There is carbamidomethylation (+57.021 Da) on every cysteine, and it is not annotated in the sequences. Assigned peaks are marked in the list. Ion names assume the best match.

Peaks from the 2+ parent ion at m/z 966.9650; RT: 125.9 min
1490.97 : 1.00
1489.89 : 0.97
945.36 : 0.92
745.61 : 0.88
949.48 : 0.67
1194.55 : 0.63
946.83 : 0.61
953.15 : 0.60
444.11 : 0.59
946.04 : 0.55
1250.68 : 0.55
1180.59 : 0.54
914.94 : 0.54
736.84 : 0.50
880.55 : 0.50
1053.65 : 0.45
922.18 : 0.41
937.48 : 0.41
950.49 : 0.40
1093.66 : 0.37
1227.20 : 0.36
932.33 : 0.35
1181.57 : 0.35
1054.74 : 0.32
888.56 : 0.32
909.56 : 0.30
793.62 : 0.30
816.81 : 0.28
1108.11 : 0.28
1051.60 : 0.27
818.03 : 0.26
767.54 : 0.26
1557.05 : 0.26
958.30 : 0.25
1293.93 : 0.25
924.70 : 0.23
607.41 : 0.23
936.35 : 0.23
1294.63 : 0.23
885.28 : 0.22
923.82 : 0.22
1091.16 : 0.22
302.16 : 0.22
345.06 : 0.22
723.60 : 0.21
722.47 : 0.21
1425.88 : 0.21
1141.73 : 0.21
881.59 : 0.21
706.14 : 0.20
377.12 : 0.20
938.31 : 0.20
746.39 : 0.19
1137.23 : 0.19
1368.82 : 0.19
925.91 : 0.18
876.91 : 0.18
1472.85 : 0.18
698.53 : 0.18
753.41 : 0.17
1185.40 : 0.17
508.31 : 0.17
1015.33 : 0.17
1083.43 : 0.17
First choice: unassigned

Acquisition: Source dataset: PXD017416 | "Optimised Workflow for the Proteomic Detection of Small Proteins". This sample is of Bacillus subtilis subsp. subtilis str. 168 origin. Conditions of this sample: strain: 168 trp+; material: cells; extract: Lys-C digest; method: LTQ Orbitrap Elite, CID. Tandem mass spectra were obtained by CID. MS2 resolution: low (0.5 m/z tolerance).